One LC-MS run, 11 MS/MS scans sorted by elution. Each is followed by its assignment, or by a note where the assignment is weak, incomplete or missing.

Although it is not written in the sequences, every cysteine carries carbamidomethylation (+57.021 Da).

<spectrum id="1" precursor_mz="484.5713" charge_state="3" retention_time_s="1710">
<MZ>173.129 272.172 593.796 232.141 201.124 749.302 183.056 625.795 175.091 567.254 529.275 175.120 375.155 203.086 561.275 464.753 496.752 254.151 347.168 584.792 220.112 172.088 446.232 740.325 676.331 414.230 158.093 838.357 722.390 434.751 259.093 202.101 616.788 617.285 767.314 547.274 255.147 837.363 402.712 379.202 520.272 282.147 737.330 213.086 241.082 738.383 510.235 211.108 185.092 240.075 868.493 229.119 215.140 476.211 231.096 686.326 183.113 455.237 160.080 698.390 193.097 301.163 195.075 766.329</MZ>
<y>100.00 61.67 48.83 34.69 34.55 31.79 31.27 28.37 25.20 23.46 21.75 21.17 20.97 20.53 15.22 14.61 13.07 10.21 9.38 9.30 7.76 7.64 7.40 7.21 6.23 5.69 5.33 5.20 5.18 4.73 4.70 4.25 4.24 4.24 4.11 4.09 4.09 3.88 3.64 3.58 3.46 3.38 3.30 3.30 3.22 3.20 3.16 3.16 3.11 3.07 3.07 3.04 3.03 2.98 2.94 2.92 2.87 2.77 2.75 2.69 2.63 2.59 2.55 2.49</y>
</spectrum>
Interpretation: SLEETSTRPM(ox)AGR via the M+1 peak
Confidence: fairly high
Competing matches: none found
Elemental formula: C57H99N19O23S
Matched intensity: 49%
Ions assigned: 173.129 a2, 593.796 y11-CH4SO++, 232.141 y2, 201.124 b2, 625.795 y11++, 529.275 y10-CH4SO++, 175.120 y1, 561.275 y10++, 464.753 y9-CH4SO++, 496.752 y9++, 446.232 y8++, 414.230 y8-CH4SO++, 158.093 y1-NH3, 616.788 y11-H2O++, 617.285 y11-NH3++, 402.712 y7++, 183.113 b2-H2O

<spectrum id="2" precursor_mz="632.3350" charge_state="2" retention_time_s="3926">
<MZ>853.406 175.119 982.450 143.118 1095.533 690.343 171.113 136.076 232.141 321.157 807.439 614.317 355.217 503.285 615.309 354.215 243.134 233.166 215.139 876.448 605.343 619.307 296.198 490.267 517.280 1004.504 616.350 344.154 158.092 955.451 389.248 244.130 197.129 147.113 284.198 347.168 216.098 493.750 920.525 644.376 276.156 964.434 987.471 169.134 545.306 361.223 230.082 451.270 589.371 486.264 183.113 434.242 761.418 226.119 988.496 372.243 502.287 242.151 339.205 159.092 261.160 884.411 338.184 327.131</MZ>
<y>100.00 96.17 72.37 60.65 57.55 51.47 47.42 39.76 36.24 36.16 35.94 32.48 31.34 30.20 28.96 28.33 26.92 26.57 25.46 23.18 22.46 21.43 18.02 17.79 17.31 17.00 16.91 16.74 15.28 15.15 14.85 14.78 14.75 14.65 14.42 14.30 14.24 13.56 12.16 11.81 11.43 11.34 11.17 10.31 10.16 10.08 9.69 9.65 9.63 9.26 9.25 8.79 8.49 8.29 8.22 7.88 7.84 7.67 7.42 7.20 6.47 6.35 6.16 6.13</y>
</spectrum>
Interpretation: TNQIYVVVN(deam)GR
Confidence: fairly high
Competing matches: none found
Elemental formula: C55H90N16O18
Matched intensity: 22%
Ions assigned: 175.119 y1, 136.076 Y immonium, 232.141 y2, 807.439 y7, 344.154 b3, 158.092 y1-NH3, 347.168 y3, 216.098 b2, 920.525 y8, 644.376 y6, 545.306 y5, 327.131 b3-NH3

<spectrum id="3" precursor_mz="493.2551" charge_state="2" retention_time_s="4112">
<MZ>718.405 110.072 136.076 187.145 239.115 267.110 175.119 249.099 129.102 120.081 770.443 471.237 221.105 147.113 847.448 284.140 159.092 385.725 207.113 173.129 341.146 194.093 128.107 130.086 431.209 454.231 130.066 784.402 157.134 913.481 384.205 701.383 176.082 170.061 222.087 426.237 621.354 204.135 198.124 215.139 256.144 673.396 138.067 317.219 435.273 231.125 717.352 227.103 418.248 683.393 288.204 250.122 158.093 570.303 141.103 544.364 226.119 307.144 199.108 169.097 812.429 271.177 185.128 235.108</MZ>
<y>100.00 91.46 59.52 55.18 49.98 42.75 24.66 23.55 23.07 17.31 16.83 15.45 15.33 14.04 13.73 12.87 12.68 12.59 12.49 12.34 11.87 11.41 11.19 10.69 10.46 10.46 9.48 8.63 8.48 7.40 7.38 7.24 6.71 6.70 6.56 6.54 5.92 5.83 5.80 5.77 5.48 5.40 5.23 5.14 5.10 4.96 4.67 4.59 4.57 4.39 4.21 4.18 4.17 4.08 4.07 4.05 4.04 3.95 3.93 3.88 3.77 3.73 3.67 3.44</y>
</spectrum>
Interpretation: HEPWFLR via the M+1 peak
Confidence: fairly high
Competing matches: none found
Elemental formula: C48H65N13O10
Matched intensity: 50%
Ions assigned: 718.405 y5, 110.072 H immonium, 239.115 a2, 267.110 b2, 175.119 y1, 249.099 b2-H2O, 120.081 F immonium, 847.448 y6, 284.140 PW internal, 159.092 W immonium, 431.209 PWF internal, 701.383 y5-NH3, 621.354 y4, 256.144 PW-CO internal, 435.273 y3, 227.103 EP internal, 418.248 y3-NH3, 288.204 y2, 158.093 y1-NH3, 199.108 EP-CO internal, 271.177 y2-NH3

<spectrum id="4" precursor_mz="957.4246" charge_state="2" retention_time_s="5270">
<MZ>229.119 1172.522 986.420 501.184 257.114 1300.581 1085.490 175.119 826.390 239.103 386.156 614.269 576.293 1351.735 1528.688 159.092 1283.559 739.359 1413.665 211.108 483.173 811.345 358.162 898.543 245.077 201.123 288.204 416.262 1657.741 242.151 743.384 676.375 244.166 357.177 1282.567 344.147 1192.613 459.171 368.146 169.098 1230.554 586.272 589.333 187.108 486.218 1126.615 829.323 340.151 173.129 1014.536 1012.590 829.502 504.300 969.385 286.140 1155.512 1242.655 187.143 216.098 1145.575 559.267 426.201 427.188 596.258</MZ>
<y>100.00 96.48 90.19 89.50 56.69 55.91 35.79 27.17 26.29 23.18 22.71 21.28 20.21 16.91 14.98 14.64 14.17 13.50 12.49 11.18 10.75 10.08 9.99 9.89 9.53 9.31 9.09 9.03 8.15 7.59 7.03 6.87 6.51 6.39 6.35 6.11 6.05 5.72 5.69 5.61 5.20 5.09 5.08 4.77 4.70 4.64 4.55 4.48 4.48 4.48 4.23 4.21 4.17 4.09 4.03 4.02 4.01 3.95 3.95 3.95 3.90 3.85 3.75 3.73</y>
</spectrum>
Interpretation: (ac)-DVEDLQSVCSYCQLR
Confidence: medium
Competing matches: none found
Ions assigned: 229.119 a2, 1172.522 y9, 986.420 y7, 501.184 b4, 257.114 b2, 1300.581 y10, 1085.490 y8, 175.119 y1, 826.390 y6, 239.103 b2-H2O, 386.156 b3, 614.269 b5, 576.293 y4, 1528.688 y12, 1283.559 y10-NH3, 739.359 y5, 1413.665 y11, 483.173 b4-H2O, 811.345 b7-H2O, 358.162 a3, 245.077 ED internal, 288.204 y2, 416.262 y3, 1657.741 y13, 242.151 LQ internal, 357.177 DLQ internal, 1282.567 y10-H2O, 344.147 VED internal, 368.146 b3-H2O, 169.098 SV-H2O internal, 586.272 a5, 187.108 SV internal, 486.218 EDLQ internal, 969.385 y7-NH3, 216.098 QS internal, 559.267 y4-NH3, 596.258 b5-H2O

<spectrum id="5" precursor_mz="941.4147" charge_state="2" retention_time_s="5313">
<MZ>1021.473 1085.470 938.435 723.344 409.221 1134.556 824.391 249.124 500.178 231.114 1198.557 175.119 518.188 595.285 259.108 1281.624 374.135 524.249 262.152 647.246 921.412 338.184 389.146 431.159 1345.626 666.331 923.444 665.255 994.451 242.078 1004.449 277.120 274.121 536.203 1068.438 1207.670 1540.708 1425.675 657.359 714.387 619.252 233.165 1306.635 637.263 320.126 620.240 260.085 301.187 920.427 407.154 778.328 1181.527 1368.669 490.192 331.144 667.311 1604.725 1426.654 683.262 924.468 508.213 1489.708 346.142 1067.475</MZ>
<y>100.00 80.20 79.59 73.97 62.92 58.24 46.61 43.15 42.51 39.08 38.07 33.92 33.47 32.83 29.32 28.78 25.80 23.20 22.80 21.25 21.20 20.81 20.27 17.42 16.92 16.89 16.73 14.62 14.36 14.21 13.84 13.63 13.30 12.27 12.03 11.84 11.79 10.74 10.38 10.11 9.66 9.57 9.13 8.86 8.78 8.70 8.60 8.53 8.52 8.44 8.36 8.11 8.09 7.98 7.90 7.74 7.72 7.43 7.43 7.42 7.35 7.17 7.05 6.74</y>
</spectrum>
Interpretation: EFDGSFIM(ox)NTGAADFSR via the M+1 peak
Confidence: high
Competing matches: none found
Elemental formula: C81H117N21O29S
Matched intensity: 70%
Ions assigned: 1021.473 y10-CH4SO, 1085.470 y10, 938.435 y9, 723.344 y7, 409.221 y3, 1134.556 y11-CH4SO, 824.391 y8, 249.124 a2, 1198.557 y11, 175.119 y1, 518.188 b5-H2O, 595.285 y5, 259.108 b2-H2O, 1281.624 y12-CH4SO, 374.135 b3-H2O, 524.249 y4, 262.152 y2, 921.412 y9-NH3, 431.159 b4-H2O, 1345.626 y12, 665.255 b6-H2O, 277.120 b2, 536.203 b5, 1068.438 y10-NH3, 1540.708 y15-CH4SO, 1425.675 y14-CH4SO, 320.126 FDG internal, 920.427 y9-H2O, 1181.527 y11-NH3, 1368.669 y13-CH4SO, 683.262 b6

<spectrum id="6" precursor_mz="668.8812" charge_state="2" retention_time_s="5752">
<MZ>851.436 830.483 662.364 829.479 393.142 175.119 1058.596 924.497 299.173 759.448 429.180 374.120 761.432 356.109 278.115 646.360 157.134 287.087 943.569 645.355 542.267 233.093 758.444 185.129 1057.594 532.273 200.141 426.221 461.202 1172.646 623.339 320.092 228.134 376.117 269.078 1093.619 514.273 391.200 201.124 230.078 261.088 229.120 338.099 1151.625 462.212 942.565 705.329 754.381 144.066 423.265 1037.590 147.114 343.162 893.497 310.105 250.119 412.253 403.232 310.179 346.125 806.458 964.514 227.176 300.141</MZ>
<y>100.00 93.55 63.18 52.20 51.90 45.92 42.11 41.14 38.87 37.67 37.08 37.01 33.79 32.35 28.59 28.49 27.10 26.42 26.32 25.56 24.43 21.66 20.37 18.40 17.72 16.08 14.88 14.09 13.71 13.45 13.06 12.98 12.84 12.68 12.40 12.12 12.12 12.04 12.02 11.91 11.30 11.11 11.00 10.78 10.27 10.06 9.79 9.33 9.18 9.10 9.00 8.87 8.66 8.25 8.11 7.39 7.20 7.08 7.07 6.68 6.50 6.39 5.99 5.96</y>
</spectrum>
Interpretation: AINLYVPIYNR via the M+1 peak
Confidence: fairly high
Competing matches: none found
Elemental formula: C63H98N16O16
Matched intensity: 22%
Ions assigned: 662.364 y5, 175.119 y1, 924.497 y7, 299.173 b3, 761.432 y6, 157.134 a2, 185.129 b2, 391.200 NLY internal, 1151.625 y9, 1037.590 y8, 412.253 b4

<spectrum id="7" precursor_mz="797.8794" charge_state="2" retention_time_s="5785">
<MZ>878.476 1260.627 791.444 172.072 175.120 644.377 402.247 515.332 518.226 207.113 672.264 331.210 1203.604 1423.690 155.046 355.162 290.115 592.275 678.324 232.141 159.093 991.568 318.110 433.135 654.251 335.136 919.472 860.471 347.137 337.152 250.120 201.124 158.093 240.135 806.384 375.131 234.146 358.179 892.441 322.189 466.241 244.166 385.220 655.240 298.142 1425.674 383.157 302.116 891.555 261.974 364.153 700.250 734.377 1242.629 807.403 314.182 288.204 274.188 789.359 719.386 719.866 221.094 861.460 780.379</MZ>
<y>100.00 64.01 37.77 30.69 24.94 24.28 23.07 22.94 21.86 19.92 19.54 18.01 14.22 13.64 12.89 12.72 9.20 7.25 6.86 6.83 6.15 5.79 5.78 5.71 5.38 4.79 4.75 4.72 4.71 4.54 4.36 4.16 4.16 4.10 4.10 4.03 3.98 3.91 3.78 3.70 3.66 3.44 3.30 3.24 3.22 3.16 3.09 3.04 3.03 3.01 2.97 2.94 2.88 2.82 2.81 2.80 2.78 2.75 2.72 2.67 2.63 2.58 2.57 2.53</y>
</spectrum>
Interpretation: GNYGD(-h2o)DISFELAGVR
Confidence: low
Competing matches: GNYGDD(-h2o)ISFELAGVR - low
Ions assigned, assuming the first: 878.476 y8, 1260.627 y12, 791.444 y7, 172.072 b2, 175.120 y1, 644.377 y6, 402.247 y4, 515.332 y5, 331.210 y3, 1203.604 y11, 1423.690 y13, 155.046 b2-NH3, 991.568 y9, 318.110 b3-NH3, 433.135 YGD(-h2o)D internal, 335.136 b3, 860.471 y8-H2O, 201.124 IS internal, 158.093 y1-NH3, 375.131 b4-NH3, 385.220 y4-NH3, 383.157 GD(-h2o)DI internal, 364.153 SFE internal, 314.182 y3-NH3, 274.188 y2, 221.094 YG internal

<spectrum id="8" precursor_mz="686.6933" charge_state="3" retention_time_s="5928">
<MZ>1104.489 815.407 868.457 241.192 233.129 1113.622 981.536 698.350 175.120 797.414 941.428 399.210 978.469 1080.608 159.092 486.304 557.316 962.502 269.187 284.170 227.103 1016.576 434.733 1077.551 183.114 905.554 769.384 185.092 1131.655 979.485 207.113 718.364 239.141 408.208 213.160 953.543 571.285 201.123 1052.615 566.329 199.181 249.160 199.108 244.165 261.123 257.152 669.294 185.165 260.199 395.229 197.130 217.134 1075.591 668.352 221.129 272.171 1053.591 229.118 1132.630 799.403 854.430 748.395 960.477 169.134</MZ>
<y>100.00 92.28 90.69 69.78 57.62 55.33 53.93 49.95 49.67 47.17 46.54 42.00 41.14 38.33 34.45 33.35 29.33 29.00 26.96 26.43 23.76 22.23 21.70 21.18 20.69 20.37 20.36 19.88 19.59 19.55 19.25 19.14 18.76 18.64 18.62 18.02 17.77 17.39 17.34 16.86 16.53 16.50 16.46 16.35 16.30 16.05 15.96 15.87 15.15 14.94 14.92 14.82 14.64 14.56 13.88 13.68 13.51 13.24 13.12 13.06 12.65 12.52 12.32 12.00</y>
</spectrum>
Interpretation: (ac)-RSEPSVVAIVYPFTADHK
Confidence: very low
Competing matches: none found
Ions assigned: 815.407 y7, 868.457 b8, 981.536 b9, 698.350 b6, 797.414 b7, 399.210 b7++, 978.469 y8, 1080.608 b10, 284.170 y2, 434.733 b8++, 1077.551 y9, 718.364 y6, 408.208 y7++, 953.543 a9, 571.285 y5, 1052.615 a10

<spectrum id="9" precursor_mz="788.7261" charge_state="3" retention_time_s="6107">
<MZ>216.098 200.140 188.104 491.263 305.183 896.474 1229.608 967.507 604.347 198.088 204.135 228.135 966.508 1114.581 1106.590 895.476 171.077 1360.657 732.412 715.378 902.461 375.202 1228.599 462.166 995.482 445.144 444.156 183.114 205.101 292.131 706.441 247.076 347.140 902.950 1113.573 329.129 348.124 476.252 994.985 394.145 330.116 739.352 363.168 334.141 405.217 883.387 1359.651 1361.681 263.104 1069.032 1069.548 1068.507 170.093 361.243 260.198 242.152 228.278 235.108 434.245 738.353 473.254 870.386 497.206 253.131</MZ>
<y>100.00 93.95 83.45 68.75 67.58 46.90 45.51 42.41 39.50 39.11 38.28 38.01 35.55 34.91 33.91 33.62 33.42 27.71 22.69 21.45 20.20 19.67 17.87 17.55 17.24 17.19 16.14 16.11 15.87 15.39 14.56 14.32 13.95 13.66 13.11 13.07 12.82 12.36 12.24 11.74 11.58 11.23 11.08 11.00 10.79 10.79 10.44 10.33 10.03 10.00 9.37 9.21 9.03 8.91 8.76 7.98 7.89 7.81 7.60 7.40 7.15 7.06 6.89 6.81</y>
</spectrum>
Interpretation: NLFGQGGNFANHPELYGWTIK via the M+1 peak
Confidence: fairly high
Competing matches: none found
Elemental formula: C110H155N29O30
Matched intensity: 19%
Ions assigned: 200.140 a2, 604.347 y5, 228.135 b2, 1106.590 y9, 375.202 b3, 995.482 y18++ isotope, 994.985 y18++, 1068.507 y19++, 361.243 y3, 260.198 y2

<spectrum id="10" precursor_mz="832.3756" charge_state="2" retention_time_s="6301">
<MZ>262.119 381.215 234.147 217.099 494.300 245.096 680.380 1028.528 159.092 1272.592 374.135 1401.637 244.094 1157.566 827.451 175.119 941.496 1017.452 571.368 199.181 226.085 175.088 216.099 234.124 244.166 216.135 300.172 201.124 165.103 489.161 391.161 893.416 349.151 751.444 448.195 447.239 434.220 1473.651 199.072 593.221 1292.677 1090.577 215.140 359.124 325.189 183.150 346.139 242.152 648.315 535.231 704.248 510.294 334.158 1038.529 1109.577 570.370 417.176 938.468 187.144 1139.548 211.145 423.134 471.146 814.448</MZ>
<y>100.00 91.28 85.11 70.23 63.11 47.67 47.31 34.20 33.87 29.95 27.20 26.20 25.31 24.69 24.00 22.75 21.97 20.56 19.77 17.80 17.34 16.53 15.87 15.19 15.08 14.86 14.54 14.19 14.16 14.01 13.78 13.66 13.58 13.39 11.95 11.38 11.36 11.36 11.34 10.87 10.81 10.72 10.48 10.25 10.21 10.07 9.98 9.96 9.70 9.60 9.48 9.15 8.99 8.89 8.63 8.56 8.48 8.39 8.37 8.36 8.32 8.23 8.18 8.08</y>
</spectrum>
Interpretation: FNEDESNFWLFSK via the M+1 peak
Confidence: high
Competing matches: none found
Elemental formula: C78H103N17O24
Matched intensity: 64%
Ions assigned: 262.119 b2, 381.215 y3, 234.147 y2, 494.300 y4, 245.096 b2-NH3, 680.380 y5, 1028.528 y8, 159.092 W immonium, 1272.592 y10, 374.135 b3-NH3, 1401.637 y11, 244.094 NE internal, 1157.566 y9, 827.451 y6, 941.496 y7, 226.085 NE-H2O internal, 216.099 NE-CO internal, 234.124 a2, 216.135 y2-H2O, 300.172 WL internal, 489.161 b4-NH3, 391.161 b3, 349.151 SNF internal, 447.239 FWL internal, 535.231 SNFW internal, 704.248 b6-H2O, 334.158 FW internal, 1139.548 y9-H2O

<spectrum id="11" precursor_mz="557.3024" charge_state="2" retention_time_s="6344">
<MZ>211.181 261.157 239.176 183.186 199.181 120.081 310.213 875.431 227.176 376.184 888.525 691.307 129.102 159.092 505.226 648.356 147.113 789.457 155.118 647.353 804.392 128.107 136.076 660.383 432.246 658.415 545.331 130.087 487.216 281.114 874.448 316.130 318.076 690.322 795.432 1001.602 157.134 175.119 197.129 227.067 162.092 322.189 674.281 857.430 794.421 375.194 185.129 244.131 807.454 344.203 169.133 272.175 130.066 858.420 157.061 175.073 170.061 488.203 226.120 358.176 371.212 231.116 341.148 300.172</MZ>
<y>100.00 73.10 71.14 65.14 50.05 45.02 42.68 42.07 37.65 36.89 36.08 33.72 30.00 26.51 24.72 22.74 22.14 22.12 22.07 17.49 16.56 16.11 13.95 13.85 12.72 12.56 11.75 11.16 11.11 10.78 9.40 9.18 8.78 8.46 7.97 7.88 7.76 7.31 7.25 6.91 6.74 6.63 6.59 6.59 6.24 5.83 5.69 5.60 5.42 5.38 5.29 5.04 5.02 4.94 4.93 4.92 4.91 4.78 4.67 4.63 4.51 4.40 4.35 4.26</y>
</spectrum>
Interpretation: LIPVWEN(deam)NK
Confidence: fairly high
Competing matches: none found
Elemental formula: C52H80N12O15
Matched intensity: 36%
Ions assigned: 261.157 y2, 199.181 a2, 310.213 IPV internal, 227.176 b2, 376.184 y3, 691.307 y5, 129.102 y1-H2O, 159.092 W immonium, 505.226 y4, 147.113 y1, 130.087 y1-NH3, 487.216 y4-H2O, 674.281 y5-NH3, 244.131 y2-NH3, 488.203 y4-NH3, 358.176 y3-H2O

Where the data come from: The sample comes from Bombyx mori. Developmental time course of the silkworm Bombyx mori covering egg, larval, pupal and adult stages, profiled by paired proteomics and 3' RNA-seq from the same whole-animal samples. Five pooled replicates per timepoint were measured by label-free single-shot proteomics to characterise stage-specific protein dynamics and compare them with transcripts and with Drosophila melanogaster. Experimental condition: material: whole animal; time: pupa, day 3 post-pupation; stage: pupa. The proteins had been digested by trypsin. Instrument: Orbitrap Exploris 480; fragmentation: HCD.